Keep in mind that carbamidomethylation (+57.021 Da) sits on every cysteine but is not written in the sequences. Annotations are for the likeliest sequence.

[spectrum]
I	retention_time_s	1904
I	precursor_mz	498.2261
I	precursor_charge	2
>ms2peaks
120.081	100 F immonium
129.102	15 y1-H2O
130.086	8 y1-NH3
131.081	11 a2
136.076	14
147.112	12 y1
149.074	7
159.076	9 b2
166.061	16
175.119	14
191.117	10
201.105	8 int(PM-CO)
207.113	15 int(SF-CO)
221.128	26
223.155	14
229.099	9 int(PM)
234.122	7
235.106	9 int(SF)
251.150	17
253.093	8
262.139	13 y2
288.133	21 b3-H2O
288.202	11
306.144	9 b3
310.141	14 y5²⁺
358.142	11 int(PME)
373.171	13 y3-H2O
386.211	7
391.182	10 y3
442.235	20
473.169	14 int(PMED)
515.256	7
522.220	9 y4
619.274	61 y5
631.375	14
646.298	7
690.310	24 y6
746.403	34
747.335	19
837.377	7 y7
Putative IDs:
* ASFAPMEDK (99%)
Modifications: none | Molecular formula: C43H66N10O15S | Error: -5.4 ppm | Share of listed intensity explained: 62% | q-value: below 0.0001 | From protein: Outer dense fiber protein 2 (Odf2, A3KGV1) | Location: 513-521 | Neutral mass: 994.438 Da | Order taken from the database: A1-S2

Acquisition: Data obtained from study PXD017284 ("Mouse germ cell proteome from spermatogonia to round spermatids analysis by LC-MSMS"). Organism(s): Mus musculus. Recorded for this sample: material: male germ cells; time: round spermatids; fraction: fraction 1. Digest: trypsin. The fragmentation method was HCD, and the measurements were made on Q Exactive HF.